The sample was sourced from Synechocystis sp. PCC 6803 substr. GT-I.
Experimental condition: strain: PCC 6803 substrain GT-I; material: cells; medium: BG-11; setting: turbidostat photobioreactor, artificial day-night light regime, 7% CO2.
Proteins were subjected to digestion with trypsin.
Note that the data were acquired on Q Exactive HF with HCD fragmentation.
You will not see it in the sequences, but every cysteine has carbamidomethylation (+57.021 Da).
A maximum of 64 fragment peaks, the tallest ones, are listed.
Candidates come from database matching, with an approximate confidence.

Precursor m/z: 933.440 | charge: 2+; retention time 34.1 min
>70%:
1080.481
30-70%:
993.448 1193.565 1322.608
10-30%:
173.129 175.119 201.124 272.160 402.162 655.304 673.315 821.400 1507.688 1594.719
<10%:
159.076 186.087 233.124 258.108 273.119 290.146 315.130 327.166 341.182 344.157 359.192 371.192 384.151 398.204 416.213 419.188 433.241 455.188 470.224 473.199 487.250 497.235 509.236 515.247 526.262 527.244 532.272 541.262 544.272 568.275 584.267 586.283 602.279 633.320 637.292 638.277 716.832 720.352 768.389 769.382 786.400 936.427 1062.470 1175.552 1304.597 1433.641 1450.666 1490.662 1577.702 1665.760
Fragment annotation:
y1+ +R	175.119
y2+ +D	290.146
y3+ +E	419.188
y4+ +L	532.272
y5+ +T	633.320
y6+ +S	720.352
y7+ +T	821.400
y8+ +D	936.427
y9+ +G	993.448
y10+ +S	1080.481
y11+ +I	1193.565
y12+ +E	1322.608
y13+ +Q	1450.666
y14+ +G	1507.688
y15+ +S	1594.719
y16+ +A	1665.760
b2+ +SL	201.124
b3+ +A	272.160
b4+ +S	359.192
b5+ +G	416.213
b6+ +Q	544.272
b7+ +E	673.315
b8+ +I	786.400
y2-NH3+	273.119
y3-NH3+	402.162
y4-NH3+	515.247
y10-H2O+	1062.470
y11-H2O+	1175.552
y12-H2O+	1304.597
y13-NH3+	1433.641
y13-H2O++	716.832
y14-NH3+	1490.662
y15-NH3+	1577.702
b4-H2O+	341.182
b5-H2O+	398.204
b6-H2O+	526.262
b6-NH3+	527.244
b7-H2O+	655.304
b8-H2O+	768.389
a2+	173.129
internal AS	159.076
internal GQ	186.087
internal QE	258.108
internal GQE	315.130
internal ASGQ	344.157
internal QEI	371.192
Top hit: SLASGQEISGDTSTLEDR
Conf.: 0.99
Elemental formula: C74H124N22O34
Cleavages seen: 16 of 17
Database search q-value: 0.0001
From protein: Acetyl-coenzyme A synthetase (acsA, Q55404)
Species: Synechocystis sp.
Measured neutral mass: 1864.865 Da
Stretches of unproven order: S1-L2